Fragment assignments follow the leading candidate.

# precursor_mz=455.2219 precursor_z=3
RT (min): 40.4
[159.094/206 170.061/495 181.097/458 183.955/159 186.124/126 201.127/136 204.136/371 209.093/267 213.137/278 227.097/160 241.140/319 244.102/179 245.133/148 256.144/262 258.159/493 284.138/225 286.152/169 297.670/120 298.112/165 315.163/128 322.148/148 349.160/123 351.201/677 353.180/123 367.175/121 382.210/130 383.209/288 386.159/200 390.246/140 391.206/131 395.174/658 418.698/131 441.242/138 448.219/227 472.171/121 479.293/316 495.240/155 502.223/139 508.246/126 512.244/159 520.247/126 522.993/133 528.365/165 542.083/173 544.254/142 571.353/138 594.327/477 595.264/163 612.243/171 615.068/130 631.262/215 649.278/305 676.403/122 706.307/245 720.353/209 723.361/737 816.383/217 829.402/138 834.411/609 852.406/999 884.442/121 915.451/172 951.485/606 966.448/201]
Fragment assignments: y2 +GK at 204.136 | y3 +F at 351.201 | y4 +K at 479.293 | y5 +D at 594.327 | y5 2+ at 297.670 | y6 +E at 723.361 | y7 +E at 852.406 | y8 +V at 951.485 | b4 at 512.244 | y2-H2O at 186.124 | y6-H2O 2+ at 353.180 | y7-H2O at 834.411 | b2-H2O at 209.093 | b3-H2O at 395.174 | PWV internal at 383.209 | DKFG internal at 448.219 | W immonium at 159.094
Peptide: EPWVEEDKFGK
Estimated confidence: 0.99
PTMs: none
Error: -1.3 ppm
Matched intensity: 44%
Bonds covered: 7 of 10
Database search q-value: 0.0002
Organism: Rattus norvegicus

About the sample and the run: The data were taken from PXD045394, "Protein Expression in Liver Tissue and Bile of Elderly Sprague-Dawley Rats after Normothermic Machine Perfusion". Species of origin: Rattus norvegicus. Recorded for this sample: strain: Sprague-Dawley; material: liver tissue. The proteins were cleaved with trypsin. Acquisition instrument: impact II.